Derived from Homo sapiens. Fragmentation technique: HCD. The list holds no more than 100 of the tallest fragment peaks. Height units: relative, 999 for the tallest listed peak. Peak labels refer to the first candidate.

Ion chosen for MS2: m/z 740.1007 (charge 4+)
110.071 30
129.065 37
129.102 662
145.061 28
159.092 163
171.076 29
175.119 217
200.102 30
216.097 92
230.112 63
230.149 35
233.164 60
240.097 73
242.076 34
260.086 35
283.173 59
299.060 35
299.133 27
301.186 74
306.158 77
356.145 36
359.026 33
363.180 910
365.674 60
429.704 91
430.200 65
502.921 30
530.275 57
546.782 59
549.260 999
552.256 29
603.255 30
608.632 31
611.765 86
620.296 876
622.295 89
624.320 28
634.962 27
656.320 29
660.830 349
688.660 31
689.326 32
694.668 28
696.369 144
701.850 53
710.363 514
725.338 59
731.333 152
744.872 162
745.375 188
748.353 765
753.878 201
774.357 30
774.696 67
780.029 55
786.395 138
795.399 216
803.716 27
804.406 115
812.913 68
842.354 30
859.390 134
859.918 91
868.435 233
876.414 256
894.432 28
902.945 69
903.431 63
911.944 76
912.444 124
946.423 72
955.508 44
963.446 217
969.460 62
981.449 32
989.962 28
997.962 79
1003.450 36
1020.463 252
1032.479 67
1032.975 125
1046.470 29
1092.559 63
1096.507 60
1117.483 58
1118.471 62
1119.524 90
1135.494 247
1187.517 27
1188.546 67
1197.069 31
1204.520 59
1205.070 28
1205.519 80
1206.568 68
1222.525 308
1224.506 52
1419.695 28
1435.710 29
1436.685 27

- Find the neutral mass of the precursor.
  M = (m/z − 1.00728) × 4 = 2956.374 Da.

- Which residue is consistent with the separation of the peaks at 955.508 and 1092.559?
  The spacing of 137.051 matches histidine (H), whose residue mass is 137.059.

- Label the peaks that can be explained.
  110.071 (imm H); 145.061 (GS internal); 159.092 (imm W); 175.119 (y1); 200.102 (QA internal); 216.097 (QS internal); 230.112 (TQ internal); 230.149 (TK internal); 242.076 (SN[Deamidated]G-H2O internal); 260.086 (SN[Deamidated]G internal); 283.173 (b3-H2O); 301.186 (b3); 306.158 (y2); 356.145 (PEE internal); 363.180 (y3); 430.200 (y7-NH3^2); 502.921 (b14^3); 546.782 (b10^2); 549.260 (y4); 603.255 (y11-NH3^2); 611.765 (y11^2); 620.296 (y5); 656.320 (b6); 660.830 (b12^2); 694.668 (b20^3); 701.850 (b13-NH3^2); 710.363 (b13^2); 731.333 (y6-NH3); 744.872 (b14-H2O^2); 745.375 (b14-NH3^2); 748.353 (y6); 753.878 (b14^2); 780.029 (b22^3); 795.399 (b15-H2O^2); 803.716 (b23^3); 804.406 (b15^2); 859.390 (y7-NH3); 859.918 (b16-NH3^2); 868.435 (b16^2); 876.414 (y7); 902.945 (b17-H2O^2); 903.431 (b17-NH3^2); 911.944 (b17^2); 912.444 (b17^2 13C); 946.423 (y8-NH3); 955.508 (b9); 963.446 (y8); 969.460 (b18^2); 997.962 (b19^2); 1003.450 (y9-NH3); 1020.463 (y9); 1032.479 (b20-H2O^2); 1032.975 (b20-NH3^2); 1092.559 (b10); 1096.507 (b21-H2O^2); 1117.483 (y10-H2O); 1118.471 (y10-NH3); 1135.494 (y10); 1204.520 (y11-H2O); 1205.070 (b23^2); 1205.519 (y11-H2O 13C); 1222.525 (y11)

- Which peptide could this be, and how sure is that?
  ATKPEELSVHNNVSTQSN[Deamidated]GSQQAWGMR [0.99]

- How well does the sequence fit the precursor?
  Expected m/z 740.1006; deviation +0.1 ppm.